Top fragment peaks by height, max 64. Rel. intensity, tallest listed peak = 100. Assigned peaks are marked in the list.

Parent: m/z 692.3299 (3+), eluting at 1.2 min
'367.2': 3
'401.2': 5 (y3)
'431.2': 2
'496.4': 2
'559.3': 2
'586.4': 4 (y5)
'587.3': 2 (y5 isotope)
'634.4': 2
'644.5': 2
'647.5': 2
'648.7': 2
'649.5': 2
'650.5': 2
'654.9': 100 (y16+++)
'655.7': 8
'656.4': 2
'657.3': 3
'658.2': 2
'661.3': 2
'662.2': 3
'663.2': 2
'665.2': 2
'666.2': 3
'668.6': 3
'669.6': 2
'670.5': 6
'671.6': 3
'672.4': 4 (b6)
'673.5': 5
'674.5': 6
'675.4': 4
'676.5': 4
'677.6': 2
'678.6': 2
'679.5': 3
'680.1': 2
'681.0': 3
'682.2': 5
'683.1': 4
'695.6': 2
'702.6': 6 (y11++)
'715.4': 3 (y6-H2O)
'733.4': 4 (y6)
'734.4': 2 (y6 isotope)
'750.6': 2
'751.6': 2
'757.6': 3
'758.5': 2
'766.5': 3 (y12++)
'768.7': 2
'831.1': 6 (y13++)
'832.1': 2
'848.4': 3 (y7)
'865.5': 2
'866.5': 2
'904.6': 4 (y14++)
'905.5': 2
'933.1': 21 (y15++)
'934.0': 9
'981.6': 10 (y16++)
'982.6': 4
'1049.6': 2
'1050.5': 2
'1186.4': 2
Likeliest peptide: IPGFEQPWEE(me)DFGKPER (moderate, 65%); alternatively IPGFEQPWE(me)EDFGKPER (very weak, 20%)
The fragments leave the site open.
Observed mass: 2073.968 Da

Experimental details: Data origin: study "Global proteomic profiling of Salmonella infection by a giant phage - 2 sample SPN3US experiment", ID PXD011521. enzyme=trypsin. Instrument for these spectra: LTQ Orbitrap Velos. Fragment tolerance: 0.5 m/z.